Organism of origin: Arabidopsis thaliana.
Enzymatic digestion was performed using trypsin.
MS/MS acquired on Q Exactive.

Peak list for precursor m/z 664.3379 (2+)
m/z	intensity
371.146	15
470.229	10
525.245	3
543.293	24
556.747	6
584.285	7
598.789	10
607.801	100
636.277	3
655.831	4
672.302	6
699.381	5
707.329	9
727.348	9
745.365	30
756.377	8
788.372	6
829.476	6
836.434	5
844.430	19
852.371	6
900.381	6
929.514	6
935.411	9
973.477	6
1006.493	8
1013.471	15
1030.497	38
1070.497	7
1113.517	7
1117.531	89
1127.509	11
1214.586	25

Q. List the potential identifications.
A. IPSGEVW(+15.99)GGNPAK - probable, 90%

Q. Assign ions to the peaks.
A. 470.229 internal PSGEV | 543.293 y(6) | 598.789 y(12)-H2O(2+) | 607.801 y(12)(2+) | 655.831 precursor-NH3(2+) | 672.302 internal PSGEVW(+15.99) | 745.365 y(7) | 844.430 y(8) | 973.477 y(9) | 1013.471 b(10) | 1030.497 y(10) | 1117.531 y(11) | 1214.586 y(12)

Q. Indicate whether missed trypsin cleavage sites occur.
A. None present.

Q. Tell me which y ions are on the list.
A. y6, y7, y8, y9, y10, y11 and y12.